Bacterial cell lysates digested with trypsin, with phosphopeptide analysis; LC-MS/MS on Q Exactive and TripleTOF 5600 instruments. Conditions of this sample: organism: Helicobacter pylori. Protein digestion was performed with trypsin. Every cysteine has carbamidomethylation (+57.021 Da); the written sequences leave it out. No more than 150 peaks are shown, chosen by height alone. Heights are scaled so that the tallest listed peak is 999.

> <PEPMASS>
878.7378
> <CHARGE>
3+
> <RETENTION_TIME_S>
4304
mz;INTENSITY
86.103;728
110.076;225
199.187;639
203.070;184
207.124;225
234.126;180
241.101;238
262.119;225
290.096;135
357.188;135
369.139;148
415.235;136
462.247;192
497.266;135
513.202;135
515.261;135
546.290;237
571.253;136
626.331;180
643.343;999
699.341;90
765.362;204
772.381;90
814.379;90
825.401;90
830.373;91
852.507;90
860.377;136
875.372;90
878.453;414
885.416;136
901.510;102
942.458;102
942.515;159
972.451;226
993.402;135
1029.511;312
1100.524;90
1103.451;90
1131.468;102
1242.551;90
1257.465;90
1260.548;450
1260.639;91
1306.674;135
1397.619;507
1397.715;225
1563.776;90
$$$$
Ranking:
1. LLSDSMESFNIHCASGIEPNREK, 0.90
Formula: C110H176N32O39S2
Monoisotopic mass: 2633.2214 Da
Explained intensity: 35%
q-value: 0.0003
From protein: Fumarate hydratase class II (fumC, O25883)
Position in protein: 374-396
Species: Helicobacter pylori
Order taken from the database: L1-I11, S15-G16, N20-K23
Fragment ions:
290.10 → internal SDS
415.24 → y3-NH3
515.26 → y9²⁺
546.29 → y4
626.33 → y5-NH3
643.34 → y5
772.38 → y6
875.37 → b16²⁺
1029.51 → y9
1100.52 → y10
1242.55 → y11-H2O
1260.55 → y11
1397.62 → y12